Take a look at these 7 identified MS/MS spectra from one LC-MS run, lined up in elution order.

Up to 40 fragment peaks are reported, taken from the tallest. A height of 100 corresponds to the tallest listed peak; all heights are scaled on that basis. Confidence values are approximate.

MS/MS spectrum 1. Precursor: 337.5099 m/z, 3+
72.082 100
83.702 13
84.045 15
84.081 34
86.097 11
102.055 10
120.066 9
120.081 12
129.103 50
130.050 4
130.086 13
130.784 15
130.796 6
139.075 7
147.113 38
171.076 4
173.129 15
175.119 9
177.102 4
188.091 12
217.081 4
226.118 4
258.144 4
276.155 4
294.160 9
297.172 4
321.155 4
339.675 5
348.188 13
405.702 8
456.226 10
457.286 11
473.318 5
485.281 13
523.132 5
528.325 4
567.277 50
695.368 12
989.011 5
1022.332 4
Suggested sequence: VTDKGSFEK
Assignment confidence: secure
Elemental formula: C44H71N11O16
Calculated mass: 1009.5080 Da
Matched intensity: 71%
Bonds covered: 6 of 8
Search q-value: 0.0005
Matched peaks: imm(V) 72.082, imm(E-18) 84.045, imm(K-17) 84.081, imm(E) 102.055, imm(F) 120.081, y(1)-18 129.103, y(1)-17 130.086, y(1) 147.113, a(2) 173.129, int(TD) 217.081, y(2)-18 258.144, y(2) 276.155, y(6)-17^2 339.675, y(6)^2 348.188, y(7)^2 405.702, y(8)^2 456.226, y(5) 567.277, y(6) 695.368

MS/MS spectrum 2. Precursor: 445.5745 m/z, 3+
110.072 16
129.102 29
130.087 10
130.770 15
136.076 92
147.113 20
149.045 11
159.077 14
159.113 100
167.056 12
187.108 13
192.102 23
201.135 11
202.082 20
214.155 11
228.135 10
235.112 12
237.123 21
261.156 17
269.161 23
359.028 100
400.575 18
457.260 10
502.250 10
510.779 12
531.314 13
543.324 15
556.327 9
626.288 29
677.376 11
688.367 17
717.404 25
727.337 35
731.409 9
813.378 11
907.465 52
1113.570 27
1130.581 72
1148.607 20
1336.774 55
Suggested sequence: SVQLTEKRMDK
Assignment confidence: secure
Elemental formula: C55H99N17O19S
Calculated mass: 1333.7024 Da
Matched intensity: 26%
Bonds covered: 5 of 10
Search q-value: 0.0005
Matched peaks: y(1)-18 129.102, y(1)-17 130.087, y(1) 147.113, a(2) 159.113, b(2) 187.108, y(8)^2 510.779, y(5) 677.376, y(7) 907.465, y(9) 1148.607

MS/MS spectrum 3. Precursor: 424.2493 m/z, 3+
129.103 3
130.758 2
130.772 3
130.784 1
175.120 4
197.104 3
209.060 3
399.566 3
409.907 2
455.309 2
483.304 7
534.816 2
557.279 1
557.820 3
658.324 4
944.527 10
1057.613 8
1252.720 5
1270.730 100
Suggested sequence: GRIGVITNRER
Assignment confidence: probable
Elemental formula: C52H95N21O16
Calculated mass: 1269.7266 Da
Matched intensity: 84%
Bonds covered: 4 of 10
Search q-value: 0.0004
Matched peaks: y(1) 175.120, b(2)-17 197.104, a(5) 455.309, b(5) 483.304, y(4)-17 557.279, y(5)-17 658.324, y(8) 944.527, y(9) 1057.613, parent 1270.730

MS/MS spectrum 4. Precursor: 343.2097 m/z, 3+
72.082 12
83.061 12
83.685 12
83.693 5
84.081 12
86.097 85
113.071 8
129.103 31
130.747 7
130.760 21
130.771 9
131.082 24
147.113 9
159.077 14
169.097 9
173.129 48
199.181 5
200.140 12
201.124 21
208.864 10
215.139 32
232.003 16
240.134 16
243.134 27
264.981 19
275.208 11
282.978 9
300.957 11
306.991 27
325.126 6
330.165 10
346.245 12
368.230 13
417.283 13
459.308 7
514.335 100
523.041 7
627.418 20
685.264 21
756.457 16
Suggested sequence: ASLELPAAKK
Assignment confidence: secure
Elemental formula: C46H82N12O14
Calculated mass: 1026.6073 Da
Matched intensity: 51%
Bonds covered: 8 of 9
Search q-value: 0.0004
Matched peaks: imm(K-17) 84.081, imm(L/I) 86.097, y(1)-18 129.103, a(2) 131.082, y(1) 147.113, b(2) 159.077, int(PAA) 240.134, y(2) 275.208, int(SLE) 330.165, y(3) 346.245, int(PAAK) 368.230, y(4) 417.283, y(5) 514.335, y(6) 627.418, y(7) 756.457

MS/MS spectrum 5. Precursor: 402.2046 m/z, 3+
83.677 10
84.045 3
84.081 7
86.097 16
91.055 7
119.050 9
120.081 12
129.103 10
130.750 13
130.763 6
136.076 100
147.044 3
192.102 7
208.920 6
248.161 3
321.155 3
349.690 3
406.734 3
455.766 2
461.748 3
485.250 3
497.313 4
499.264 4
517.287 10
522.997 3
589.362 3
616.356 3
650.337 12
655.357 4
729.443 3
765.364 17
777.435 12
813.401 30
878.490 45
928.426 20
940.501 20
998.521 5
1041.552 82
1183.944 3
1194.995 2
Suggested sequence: YTERGVFFSV
Assignment confidence: probable
Elemental formula: C57H81N13O16
Calculated mass: 1203.5924 Da
Matched intensity: 45%
Bonds covered: 4 of 9
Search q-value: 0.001
Matched peaks: imm(E-18) 84.045, imm(F) 120.081, imm(Y) 136.076, y(8)-18^2 461.748, y(4) 499.264, y(6) 655.357, y(8) 940.501, y(9) 1041.552

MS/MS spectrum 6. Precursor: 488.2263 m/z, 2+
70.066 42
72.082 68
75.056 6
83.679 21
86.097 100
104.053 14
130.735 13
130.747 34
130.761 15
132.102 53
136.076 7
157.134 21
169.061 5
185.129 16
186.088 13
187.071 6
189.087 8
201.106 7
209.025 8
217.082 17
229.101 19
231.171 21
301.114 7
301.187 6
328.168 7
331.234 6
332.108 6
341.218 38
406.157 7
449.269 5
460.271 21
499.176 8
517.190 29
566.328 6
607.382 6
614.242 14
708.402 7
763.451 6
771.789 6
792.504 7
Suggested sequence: SEDGQPMVL
Assignment confidence: secure
Elemental formula: C40H66N10O16S
Calculated mass: 974.4379 Da
Matched intensity: 61%
Bonds covered: 6 of 8
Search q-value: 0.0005
Matched peaks: imm(P) 70.066, imm(V) 72.082, imm(L/I) 86.097, imm(M) 104.053, y(1) 132.102, int(GQ) 186.088, a(2) 189.087, int(PM-28) 201.106, b(2) 217.082, int(PM) 229.101, y(2) 231.171, int(DGQ) 301.114, int(PMV) 328.168, b(3) 332.108, b(5)-18 499.176, b(5) 517.190, b(6) 614.242

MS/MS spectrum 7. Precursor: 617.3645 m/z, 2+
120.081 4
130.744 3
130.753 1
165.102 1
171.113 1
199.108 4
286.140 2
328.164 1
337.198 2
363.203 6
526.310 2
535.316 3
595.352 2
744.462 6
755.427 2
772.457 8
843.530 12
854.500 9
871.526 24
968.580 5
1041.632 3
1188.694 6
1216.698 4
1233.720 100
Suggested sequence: RRFVNVVPTF-[-0.9840]
Assignment confidence: secure
Elemental formula: C58H92N18O12
Calculated mass: 1232.7142 Da
Matched intensity: 87%
Bonds covered: 5 of 9
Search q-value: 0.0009
Matched peaks: imm(F) 120.081, y(1) 165.102, b(5)^2 337.198, y(3) 363.203, b(9)-18^2 526.310, b(9)^2 535.316, a(6) 744.462, b(6)-17 755.427, b(6) 772.457, a(7) 843.530, b(7)-17 854.500, b(7) 871.526, b(8) 968.580, parent 1233.720

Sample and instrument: Sample organism: Homo sapiens. Tumor homogenized in CHAPS lysis buffer; MHC class I peptides immunoprecipitated with W6/32 antibody beads, dried; nano-LC C18 56-min gradient on Q Exactive HF, data-dependent top-20 MS/MS. The sample: material: ovarian tumor tissue; clinical group: high-grade serous ovarian carcinoma; extract: MHC class I immunoprecipitated peptides (W6/32). The experiment did not involve protease digestion of the sample. Acquisition instrument: Q Exactive HF.